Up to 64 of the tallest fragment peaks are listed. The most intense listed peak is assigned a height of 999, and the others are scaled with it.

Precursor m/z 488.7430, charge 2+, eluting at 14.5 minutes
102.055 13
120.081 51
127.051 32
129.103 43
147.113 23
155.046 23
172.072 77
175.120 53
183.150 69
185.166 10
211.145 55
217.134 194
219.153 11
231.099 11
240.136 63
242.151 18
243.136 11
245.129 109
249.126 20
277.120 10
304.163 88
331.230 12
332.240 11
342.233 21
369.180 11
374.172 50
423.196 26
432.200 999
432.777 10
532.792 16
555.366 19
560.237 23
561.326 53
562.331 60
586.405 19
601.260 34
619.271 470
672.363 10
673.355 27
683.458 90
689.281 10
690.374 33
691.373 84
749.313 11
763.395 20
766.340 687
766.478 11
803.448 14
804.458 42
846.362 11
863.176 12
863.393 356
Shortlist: {"IPFEGEER": 0.99}
Formula: C43H65N11O15 | Precursor error: +5.4 ppm | Backbone bonds with an ion: 5 of 7 | Protein: Oligoendopeptidase F (DEACI_1068, A0A8S0Y288) | Stretches of unproven order: E4-E6
Annotated peaks:
102.055 13 imm E
120.081 51 imm F
127.051 32 ?
129.103 43 ?
147.113 23 ?
155.046 23 ?
172.072 77 ?
175.120 53 y1
183.150 69 a2
185.166 10 ?
211.145 55 b2
217.134 194 internal-PF-CO
219.153 11 ?
231.099 11 ?
240.136 63 ?
242.151 18 ?
243.136 11 ?
245.129 109 internal-PF
249.126 20 internal-FE-CO
277.120 10 internal-FE
304.163 88 y2
331.230 12 ?
332.240 11 ?
342.233 21 ?
369.180 11 ?
374.172 50 internal-PFE
423.196 26 y7-H2O 2+
432.200 999 y7 2+
432.777 10 ?
532.792 16 ?
555.366 19 ?
560.237 23 internal-PFEGE
561.326 53 ?
562.331 60 ?
586.405 19 ?
601.260 34 y5-H2O
619.271 470 y5
672.363 10 ?
673.355 27 ?
683.458 90 ?
689.281 10 internal-PFEGEE
690.374 33 ?
691.373 84 ?
749.313 11 y6-NH3
763.395 20 ?
766.340 687 y6
766.478 11 ?
803.448 14 ?
804.458 42 ?
846.362 11 y7-NH3
863.176 12 ?
863.393 356 y7

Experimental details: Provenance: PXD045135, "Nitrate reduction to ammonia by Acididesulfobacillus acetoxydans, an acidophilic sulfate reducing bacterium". In terms of species, the sample is from Acididesulfobacillus acetoxydans. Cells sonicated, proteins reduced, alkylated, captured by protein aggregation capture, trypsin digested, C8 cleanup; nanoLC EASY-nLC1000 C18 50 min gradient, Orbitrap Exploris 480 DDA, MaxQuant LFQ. Experimental condition: strain: DSM 29876; material: cells; medium: anoxic basal medium with glycerol and yeast extract; time: mid-exponential phase; treatment: nitrate as electron acceptor (20 mM nitrate). Peptides were produced with trypsin as the protease. Recorded with HCD fragmentation (instrument: Orbitrap Exploris 480).